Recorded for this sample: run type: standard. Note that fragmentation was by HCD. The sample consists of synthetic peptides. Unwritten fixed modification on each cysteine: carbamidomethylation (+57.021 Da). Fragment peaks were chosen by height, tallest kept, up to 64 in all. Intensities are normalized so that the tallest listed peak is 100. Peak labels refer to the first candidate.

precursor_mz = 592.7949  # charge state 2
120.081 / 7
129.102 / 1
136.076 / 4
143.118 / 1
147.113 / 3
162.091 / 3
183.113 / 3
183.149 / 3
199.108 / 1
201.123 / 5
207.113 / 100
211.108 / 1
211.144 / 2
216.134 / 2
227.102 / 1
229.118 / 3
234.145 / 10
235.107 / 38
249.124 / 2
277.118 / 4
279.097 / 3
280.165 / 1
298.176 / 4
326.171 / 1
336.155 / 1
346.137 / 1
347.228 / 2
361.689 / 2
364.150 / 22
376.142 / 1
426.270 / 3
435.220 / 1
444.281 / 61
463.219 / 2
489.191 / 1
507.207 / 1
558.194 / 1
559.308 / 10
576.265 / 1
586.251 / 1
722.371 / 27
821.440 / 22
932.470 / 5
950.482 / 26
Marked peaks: 147.113: y1; 234.145: y2; 347.228: y3; 444.281: y4; 559.308: y5; 722.371: y6; 361.689: y6++; 821.440: y7; 950.482: y8; 235.107: b2; 364.150: b3; 463.219: b4; 129.102: y1-H2O; 216.134: y2-H2O; 426.270: y4-H2O; 932.470: y8-H2O; 346.137: b3-H2O; 207.113: a2; 336.155: a3; 435.220: a4; 183.113: internal LS-H2O; 183.149: internal PL-CO; 201.123: internal LS; 211.108: internal EV-H2O; 211.144: internal PL; 229.118: internal EV; 249.124: internal FE-CO; 277.118: internal FE; 279.097: internal YD; 280.165: internal PLS-H2O; 298.176: internal PLS; 326.171: internal DPL; 507.207: internal EVYD; 120.081: Imm-F; 136.076: Imm-Y
Rank 1: SFEVYDPLSK
Confidence in the match: very high
Elemental formula: C55H81N11O18
Calculated monoisotopic mass: 1183.5761 Da
Share of listed intensity explained: 97%
Measured neutral mass: 1183.575 Da
Order not shown by the fragments: S1-F2